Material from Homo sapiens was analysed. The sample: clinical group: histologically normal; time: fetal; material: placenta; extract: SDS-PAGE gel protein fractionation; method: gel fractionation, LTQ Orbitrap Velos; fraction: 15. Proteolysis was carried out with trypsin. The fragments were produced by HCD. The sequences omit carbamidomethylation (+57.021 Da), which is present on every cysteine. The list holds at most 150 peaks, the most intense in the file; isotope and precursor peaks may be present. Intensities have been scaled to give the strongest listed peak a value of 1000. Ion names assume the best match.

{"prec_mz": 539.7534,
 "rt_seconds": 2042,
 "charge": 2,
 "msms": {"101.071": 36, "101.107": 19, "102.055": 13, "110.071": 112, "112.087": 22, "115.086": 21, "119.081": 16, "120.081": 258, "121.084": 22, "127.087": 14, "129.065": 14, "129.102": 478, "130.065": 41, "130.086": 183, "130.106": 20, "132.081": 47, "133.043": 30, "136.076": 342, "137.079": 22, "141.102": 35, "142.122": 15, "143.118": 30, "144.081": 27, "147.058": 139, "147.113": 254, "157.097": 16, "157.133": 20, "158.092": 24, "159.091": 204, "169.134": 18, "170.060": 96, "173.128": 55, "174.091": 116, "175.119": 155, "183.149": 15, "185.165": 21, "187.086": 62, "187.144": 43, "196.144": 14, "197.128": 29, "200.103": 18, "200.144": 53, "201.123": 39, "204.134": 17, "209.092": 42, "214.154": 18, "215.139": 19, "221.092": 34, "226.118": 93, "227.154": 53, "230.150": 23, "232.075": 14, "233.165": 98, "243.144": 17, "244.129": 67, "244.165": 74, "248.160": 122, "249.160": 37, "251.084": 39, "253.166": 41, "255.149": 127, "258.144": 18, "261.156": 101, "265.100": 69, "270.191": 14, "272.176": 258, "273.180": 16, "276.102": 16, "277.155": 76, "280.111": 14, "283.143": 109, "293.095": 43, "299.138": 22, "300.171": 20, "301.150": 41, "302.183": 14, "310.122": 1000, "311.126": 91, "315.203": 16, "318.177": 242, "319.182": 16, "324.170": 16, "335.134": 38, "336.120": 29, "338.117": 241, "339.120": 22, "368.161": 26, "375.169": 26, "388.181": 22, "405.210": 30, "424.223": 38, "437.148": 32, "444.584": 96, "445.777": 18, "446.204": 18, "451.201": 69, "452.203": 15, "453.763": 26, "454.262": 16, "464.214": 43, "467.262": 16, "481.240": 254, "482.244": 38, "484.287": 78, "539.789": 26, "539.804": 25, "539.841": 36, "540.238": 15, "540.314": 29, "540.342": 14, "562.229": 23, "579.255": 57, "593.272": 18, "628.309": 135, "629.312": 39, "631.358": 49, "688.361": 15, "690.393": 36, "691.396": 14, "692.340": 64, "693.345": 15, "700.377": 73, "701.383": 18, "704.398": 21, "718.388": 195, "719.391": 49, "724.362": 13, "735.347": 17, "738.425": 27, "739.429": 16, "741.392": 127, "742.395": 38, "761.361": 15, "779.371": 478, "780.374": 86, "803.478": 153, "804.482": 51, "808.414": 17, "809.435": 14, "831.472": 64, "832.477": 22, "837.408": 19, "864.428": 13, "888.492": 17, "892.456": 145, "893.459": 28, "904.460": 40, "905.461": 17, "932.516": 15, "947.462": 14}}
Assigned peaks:
147.113	y1
261.156	y2
318.177	y3
481.240	y4
628.309	y5
741.392	y6
904.460	y7
338.117	b2
451.201	b3
129.102	y1-H2O
130.086	y1-NH3
243.144	y2-H2O
244.129	y2-NH3
301.150	y3-NH3
464.214	y4-NH3
724.362	y6-NH3
147.058	a1
310.122	a2
221.092	internal YG
249.160	internal YL-CO
277.155	internal YL
335.134	internal YGN
368.161	internal FYG
424.223	internal YLF
101.107	imm(K)
120.081	imm(F)
136.076	imm(Y)
121.084	imm(F) isotope
130.106	y1-H2O isotope
137.079	imm(Y) isotope
311.126	a2 isotope
319.182	y3 isotope
339.120	b2 isotope
452.203	b3 isotope
482.244	y4 isotope
629.312	y5 isotope
742.395	y6 isotope
905.461	y7 isotope
Best candidate: [Carbamyl]-MYLFYGNK
P(correct): 99%
PTMs: carbamylation on the N-terminus
Chemical formula: C51H71N11O13S
Monoisotopic mass: 1077.4954 Da
Precursor mass error: -2.9 ppm
Matched intensity: 47%
Backbone bonds with an ion: 7 of 7
From protein: AP-2 complex subunit alpha-1 (AP2A1, O95782)
Position in protein: 776-783
Precursor neutral mass: 1077.492 Da